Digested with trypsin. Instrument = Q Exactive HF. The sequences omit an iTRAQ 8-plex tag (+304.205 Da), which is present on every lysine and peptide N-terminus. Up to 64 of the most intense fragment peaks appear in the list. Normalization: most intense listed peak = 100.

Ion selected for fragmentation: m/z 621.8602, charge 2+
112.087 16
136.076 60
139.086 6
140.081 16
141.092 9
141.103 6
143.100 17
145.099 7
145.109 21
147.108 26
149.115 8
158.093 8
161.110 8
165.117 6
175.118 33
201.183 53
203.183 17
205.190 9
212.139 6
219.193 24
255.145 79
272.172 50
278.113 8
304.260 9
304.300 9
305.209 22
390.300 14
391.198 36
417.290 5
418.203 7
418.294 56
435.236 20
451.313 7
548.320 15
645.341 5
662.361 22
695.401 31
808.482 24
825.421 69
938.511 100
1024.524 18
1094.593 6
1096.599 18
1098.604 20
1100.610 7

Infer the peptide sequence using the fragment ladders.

Precursor (2+) at m/z 621.8602: neutral mass 1241.706 Da.

y series from the C-terminal end, starting value H2O + H+ (19.018):
y1 175.118: +156.100 = R
y2 272.172: +97.054 = P
y3 435.236: +163.064 = Y
y4 548.320: +113.084 = L/I
y5 662.361: +114.041 = N
y6 825.421: +163.060 = Y
Between the last y ion and the whole peptide (MH+): 417.29 = L/I with the terminal +304.21

The b ions, taken from the N-terminus, build up from a proton (1.007):
b1 418.294: +417.287 = L/I with the terminal +304.21
b3 695.401: +277.107 = a gap that fits N + Y (order open)
b4 808.482: +113.081 = L/I
Gap from the last b ion to MH+ - H2O: 416.22 = residues not identified by this step

Matched to IYNLYPR, 1241.708 Da calc. Caveat: nothing in these steps tells L from I.

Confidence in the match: very high, 99%
Ion assignments: y2-NH3 (255.145), y6 (825.421), Y immonium (136.076), b1 (418.294), y2 (272.172), int YNL (391.198), y1 (175.118), b3 (695.401), b4 (808.482), y5 (662.361), y3 (435.236), R-NH3 immonium (112.087), y4 (548.320), a1 (390.300), y1-NH3 (158.093), int YN (278.113), y3-NH3 (418.203), y5-NH3 (645.341)